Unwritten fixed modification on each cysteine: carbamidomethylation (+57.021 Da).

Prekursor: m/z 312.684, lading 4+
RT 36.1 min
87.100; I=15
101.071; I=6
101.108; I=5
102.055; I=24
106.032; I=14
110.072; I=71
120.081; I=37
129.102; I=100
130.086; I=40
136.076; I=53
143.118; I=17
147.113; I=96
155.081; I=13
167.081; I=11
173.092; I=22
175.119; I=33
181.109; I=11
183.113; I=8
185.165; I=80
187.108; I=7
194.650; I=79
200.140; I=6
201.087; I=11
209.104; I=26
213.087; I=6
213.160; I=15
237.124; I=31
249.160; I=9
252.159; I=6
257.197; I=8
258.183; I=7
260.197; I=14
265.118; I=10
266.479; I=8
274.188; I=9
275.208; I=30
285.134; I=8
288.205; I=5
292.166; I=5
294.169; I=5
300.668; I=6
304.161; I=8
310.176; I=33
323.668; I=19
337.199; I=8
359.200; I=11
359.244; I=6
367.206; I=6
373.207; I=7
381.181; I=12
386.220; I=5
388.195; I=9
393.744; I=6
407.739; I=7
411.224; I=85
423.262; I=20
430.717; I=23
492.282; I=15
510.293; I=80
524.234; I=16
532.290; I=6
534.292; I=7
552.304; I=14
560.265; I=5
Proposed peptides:
1) HAKPPDVDLKK	very high, 99%
Mods: none
Formula: C56H94N16O16
Explained intensity: 40%
Backbone bonds with an ion: 8 of 10
Source protein: Calmegin (CLGN, O14967)
Position in protein: 209-219
Ions assigned: {"K immonium": 101.108, "H immonium": 110.072, "y1-H2O": 129.102, "y1-NH3": 130.086, "y1": 147.113, "a2": 181.109, "y3²⁺": 194.650, "b2": 209.104, "y2-H2O": 257.197, "y2-NH3": 258.183, "y2": 275.208, "b6²⁺": 323.668, "b3": 337.199, "b7²⁺": 373.207, "y7²⁺": 407.739, "b8²⁺": 430.717, "internal PPDVD": 524.234}

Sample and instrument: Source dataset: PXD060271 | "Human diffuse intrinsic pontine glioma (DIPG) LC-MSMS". Origin (species): Homo sapiens. Protease used: trypsin. Fragmentation: HCD; instrument: Q Exactive HF.